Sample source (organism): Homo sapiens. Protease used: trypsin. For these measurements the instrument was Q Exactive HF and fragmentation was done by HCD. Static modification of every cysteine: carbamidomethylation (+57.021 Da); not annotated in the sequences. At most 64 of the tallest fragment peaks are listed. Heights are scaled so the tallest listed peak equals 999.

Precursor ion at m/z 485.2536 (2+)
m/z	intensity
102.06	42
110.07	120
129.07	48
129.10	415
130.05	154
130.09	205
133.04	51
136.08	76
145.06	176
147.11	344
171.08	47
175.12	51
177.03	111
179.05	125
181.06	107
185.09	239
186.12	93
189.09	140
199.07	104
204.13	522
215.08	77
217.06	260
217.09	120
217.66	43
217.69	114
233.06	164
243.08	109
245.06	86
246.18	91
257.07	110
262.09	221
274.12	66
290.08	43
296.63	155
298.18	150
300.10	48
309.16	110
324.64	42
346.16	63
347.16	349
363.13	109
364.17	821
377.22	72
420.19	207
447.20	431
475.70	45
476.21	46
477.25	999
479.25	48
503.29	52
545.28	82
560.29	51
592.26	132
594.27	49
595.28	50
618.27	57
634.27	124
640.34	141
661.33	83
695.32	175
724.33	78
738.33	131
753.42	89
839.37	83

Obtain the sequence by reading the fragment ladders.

A neutral mass of 968.493 Da follows from the precursor at m/z 485.2536 with charge 2+.

y ions, from the C-terminus, starting at water plus a proton (19.018):
y1 147.11: +128.09 = K
y2 246.18: +99.07 = V
y4 503.29: +257.11 = tentatively A + W, or E + Q, order unknown
y5 640.34: +137.05 = H
y6 753.42: +113.08 = L/I
Final y -> MH+: 216.08 = tentatively D + T, or E + S, order unknown

We read the b series from the N-terminus, starting from a proton (1.007):
b2 217.09: +216.08 = tentatively D + T, or E + S, order unknown
b? 595.28: +378.19 = a gap, not read here
b? 724.33: +129.05 = E
Gap between the last b ion and the whole peptide (MH+, less water): 227.16 = tentatively K + V, order unknown

b 595.28 plus y 503.29 differs from the neutral mass plus two protons by 128.06 = Q

Putting the steps together: [gap 216.08]LHQEVK. This is not a full sequence. Any L could be I.

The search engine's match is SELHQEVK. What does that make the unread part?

SE weighs 216.075, for the gap of 216.08.
Calculated mass 968.493 Da; observed 968.493 Da.

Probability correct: 0.99
Matched peaks: 129.10: y1-H2O; 147.11: y1; 130.09: y1-NH3; 640.34: y5; 189.09: a2; 217.09: b2; 110.07: imm. H; 199.07: b2-H2O; 246.18: y2; 753.42: y6; 724.33: b6; 377.22: y6++; 503.29: y4; 595.28: b5; 102.06: imm. E